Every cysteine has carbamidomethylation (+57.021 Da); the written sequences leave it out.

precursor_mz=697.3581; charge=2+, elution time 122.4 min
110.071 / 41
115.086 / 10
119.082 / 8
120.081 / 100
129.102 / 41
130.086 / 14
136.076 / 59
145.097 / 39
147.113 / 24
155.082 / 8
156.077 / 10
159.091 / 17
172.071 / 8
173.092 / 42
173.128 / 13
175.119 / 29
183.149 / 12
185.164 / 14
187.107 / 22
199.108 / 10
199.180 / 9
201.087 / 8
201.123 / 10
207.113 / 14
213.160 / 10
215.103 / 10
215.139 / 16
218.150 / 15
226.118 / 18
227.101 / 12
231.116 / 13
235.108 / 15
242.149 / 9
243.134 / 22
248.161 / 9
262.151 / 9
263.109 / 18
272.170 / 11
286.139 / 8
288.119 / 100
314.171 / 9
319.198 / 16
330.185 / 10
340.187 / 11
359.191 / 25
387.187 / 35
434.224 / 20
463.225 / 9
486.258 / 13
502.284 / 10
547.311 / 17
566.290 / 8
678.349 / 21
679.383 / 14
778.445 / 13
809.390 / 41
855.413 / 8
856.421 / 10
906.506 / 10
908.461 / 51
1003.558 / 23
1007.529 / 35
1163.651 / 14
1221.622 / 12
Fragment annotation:
129.10: y1-H2O
130.09: y1-NH3
145.10: a2
147.11: y1
155.08: b2-H2O
173.09: b2
248.16: y2
286.14: internal ADV
288.12: b3
314.17: internal DVV
319.20: y3
330.19: internal VVM
359.19: a4
387.19: b4
434.22: y4
486.26: b5
547.31: y5
678.35: y6
809.39: y7
908.46: y8
1007.53: y9
1221.62: y11
Best hit: TADVVVMMLDATK (confidence 99%)
Mods: none
Molecular formula: C59H104N14O20S2
Monoisotopic mass: 1392.6993 Da
Error: +1.7 ppm
Cleavages seen: 11 of 12
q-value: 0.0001
Source protein: Developmentally-regulated GTP-binding protein 2 (Drg2, Q9QXB9)
Location: 139-151
Taxon: Mus musculus

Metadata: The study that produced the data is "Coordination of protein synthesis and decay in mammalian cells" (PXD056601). Taxonomy: Mus musculus. Digestion was done with trypsin. The mass spectrometer used was Orbitrap Exploris 480, with HCD as the fragmentation method.